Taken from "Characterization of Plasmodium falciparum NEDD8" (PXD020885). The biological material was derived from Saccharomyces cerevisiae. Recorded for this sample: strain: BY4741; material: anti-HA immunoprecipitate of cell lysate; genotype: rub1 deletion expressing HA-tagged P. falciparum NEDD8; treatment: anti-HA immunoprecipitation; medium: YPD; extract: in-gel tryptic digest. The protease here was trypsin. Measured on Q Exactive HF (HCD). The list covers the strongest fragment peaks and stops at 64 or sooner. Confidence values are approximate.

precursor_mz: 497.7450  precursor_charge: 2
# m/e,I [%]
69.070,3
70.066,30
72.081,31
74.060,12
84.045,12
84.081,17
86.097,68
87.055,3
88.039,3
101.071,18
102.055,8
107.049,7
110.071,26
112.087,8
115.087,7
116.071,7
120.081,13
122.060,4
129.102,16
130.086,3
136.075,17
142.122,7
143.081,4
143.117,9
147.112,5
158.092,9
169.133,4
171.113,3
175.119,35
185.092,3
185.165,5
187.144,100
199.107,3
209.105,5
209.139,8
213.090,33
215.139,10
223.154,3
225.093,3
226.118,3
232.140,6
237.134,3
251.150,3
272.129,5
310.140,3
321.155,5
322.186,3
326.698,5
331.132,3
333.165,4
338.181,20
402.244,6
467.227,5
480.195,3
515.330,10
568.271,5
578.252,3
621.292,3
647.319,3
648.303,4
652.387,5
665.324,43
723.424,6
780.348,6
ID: TIDPTEYR 0.99
PTMs: none
Chemical formula: C43H67N11O16
Calculated mass: 993.4767 Da
Mass error: -1.3 ppm
Share of listed intensity explained: 57%
Bond coverage: 6 of 7
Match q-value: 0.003
Source protein: Coatomer subunit alpha (COP1, P53622)
Location: 595-602
Protein's organism: Saccharomyces cerevisiae
Neutral mass: 993.475 Da
Specificity: one end was not made by the enzyme
Peak assignments: 175.119 y(1) +R, 338.181 y(2) +Y, 467.227 y(3) +E, 568.271 y(4) +T, 665.324 y(5) +P, 333.165 y(5)²⁺, 780.348 y(6) +D, 215.139 b(2) +TI, 158.092 y(1)-NH3, 321.155 y(2)-NH3, 647.319 y(5)-H2O, 648.303 y(5)-NH3, 74.060 a(1), 187.144 a(2), 171.113 int(PT-CO), 199.107 int(PT), 70.066 imm. P, 84.045 imm. E-H2O, 86.097 imm. L/I, 88.039 imm. D, 102.055 imm. E, 112.087 imm. R-NH3, 136.075 imm. Y